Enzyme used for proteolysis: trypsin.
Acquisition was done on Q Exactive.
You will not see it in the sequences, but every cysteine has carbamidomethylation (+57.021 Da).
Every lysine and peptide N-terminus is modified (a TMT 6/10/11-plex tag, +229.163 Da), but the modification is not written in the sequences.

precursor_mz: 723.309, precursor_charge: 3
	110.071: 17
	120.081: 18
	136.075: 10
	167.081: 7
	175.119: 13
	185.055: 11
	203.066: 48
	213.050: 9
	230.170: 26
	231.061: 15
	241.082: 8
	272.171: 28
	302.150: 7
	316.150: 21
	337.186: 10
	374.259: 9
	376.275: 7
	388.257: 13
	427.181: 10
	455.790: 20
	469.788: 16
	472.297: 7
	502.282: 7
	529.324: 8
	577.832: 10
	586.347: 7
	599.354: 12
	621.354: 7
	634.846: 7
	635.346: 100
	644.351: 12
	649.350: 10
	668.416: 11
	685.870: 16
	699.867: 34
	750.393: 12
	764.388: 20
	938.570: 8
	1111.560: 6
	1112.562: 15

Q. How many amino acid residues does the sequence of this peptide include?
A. 13 residues in total.

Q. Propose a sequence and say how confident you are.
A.
1. KSTYFS[Phospho]DEEELS[Phospho]D	99%

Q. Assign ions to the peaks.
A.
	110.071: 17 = unknown
	120.081: 18 = imm. F
	136.075: 10 = imm. Y
	167.081: 7 = unknown
	175.119: 13 = unknown
	185.055: 11 = unknown
	203.066: 48 = y2-98
	213.050: 9 = unknown
	230.170: 26 = whole tag
	231.061: 15 = unknown
	241.082: 8 = unknown
	272.171: 28 = unknown
	302.150: 7 = unknown
	316.150: 21 = y3-98
	337.186: 10 = unknown
	374.259: 9 = unknown
	376.275: 7 = unknown
	388.257: 13 = b3^2
	427.181: 10 = unknown
	455.790: 20 = unknown
	469.788: 16 = b4^2
	472.297: 7 = unknown
	502.282: 7 = unknown
	529.324: 8 = unknown
	577.832: 10 = b6-98^2
	586.347: 7 = unknown
	599.354: 12 = unknown
	621.354: 7 = unknown
	634.846: 7 = unknown
	635.346: 100 = b7-98^2
	644.351: 12 = unknown
	649.350: 10 = unknown
	668.416: 11 = unknown
	685.870: 16 = unknown
	699.867: 34 = b8-98^2
	750.393: 12 = unknown
	764.388: 20 = b9-98^2
	938.570: 8 = b4
	1111.560: 6 = unknown
	1112.562: 15 = unknown

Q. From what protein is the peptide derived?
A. Zinc finger CCHC-type and RNA-binding motif-containing protein 1 (ZCRB1, Q8TBF4), residues 205 to 217.

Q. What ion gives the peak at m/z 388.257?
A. Assignment for m/z 388.257: b3^2, i.e. the first 3 residues (KST), charge 2+.

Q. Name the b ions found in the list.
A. b3 and b4.